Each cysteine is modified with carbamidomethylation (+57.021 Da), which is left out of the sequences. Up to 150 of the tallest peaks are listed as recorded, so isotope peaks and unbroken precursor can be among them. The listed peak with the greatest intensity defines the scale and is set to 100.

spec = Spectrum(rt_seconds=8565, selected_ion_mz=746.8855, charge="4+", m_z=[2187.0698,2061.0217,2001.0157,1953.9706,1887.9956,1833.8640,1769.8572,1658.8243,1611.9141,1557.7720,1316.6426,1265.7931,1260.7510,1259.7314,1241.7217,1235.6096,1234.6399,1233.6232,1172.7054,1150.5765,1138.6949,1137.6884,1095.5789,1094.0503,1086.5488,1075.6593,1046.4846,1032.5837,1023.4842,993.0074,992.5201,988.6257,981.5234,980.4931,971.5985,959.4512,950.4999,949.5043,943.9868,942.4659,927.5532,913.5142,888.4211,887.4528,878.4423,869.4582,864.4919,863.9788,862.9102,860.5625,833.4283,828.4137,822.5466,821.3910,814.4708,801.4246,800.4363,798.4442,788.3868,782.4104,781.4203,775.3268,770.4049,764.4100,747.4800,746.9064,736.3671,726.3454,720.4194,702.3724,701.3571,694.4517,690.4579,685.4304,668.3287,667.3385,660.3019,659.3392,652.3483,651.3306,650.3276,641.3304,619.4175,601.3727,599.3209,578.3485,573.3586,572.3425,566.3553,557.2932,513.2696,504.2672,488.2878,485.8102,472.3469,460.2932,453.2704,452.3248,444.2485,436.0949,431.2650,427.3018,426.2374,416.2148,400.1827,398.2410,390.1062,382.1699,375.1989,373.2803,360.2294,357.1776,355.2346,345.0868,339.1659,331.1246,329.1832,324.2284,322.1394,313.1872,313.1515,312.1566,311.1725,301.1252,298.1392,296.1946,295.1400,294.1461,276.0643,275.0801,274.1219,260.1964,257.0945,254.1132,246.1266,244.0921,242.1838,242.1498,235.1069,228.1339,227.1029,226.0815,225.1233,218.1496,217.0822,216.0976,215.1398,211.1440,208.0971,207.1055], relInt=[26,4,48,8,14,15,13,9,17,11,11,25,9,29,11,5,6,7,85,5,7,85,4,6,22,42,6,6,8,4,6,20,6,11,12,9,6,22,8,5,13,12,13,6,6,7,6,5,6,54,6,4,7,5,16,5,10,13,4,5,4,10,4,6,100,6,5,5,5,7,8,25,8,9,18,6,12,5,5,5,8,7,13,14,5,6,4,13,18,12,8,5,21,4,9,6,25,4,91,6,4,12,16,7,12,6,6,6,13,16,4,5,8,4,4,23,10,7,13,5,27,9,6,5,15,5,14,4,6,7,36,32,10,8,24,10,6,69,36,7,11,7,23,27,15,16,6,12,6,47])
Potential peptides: {"IQLSENLWNCDCSVKPLIELKPEAK": 0.99}
Matched intensity: 34%; Cleavages seen: 15 of 24; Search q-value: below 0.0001; Taxon: Schistosoma mansoni; Residues the ladder does not order: I1-Q2, S4-L7, C12-V14, P16-L17, P22-E23, A24-K25
Annotation: y2 +AK 218.1496, y4 +PE 444.2485, y5 +K 572.3425, y6 +L 685.4304, y7 +E 814.4708, y8 +I 927.5532, y10 +PL 1137.6884, y11 +K 1265.7931, y14 +CSV 1611.9141, y15^2 +D 863.9788, y16^2 +C 943.9868, y17 +N 2001.0157, y18 +W 2187.0698, y18^2 1094.0503, b2 +IQ 242.1498, b3 +L 355.2346, b7 798.4442, b19^2 1150.5765, y3-H2O 329.1832, y4-H2O 426.2374, b2-NH3 225.1233, b6-H2O 667.3385, b6-NH3 668.3287, b7-NH3 781.4203, internal PEA 298.1392, internal PLI 324.2284, internal SEN 331.1246, internal ENL-H2O 339.1659, internal ENL 357.1776, internal NCD 390.1062, internal CDC 436.0949, internal KPLI 452.3248, internal PLIE 453.2704, internal PLIEL 566.3553, internal PLIELK 694.4517, y10+i 1138.6949

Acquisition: Organism(s): Schistosoma mansoni. Sample conditions: material: male head; time: adult, 45 days after mouse infection; sex: male. Cleaved with trypsin.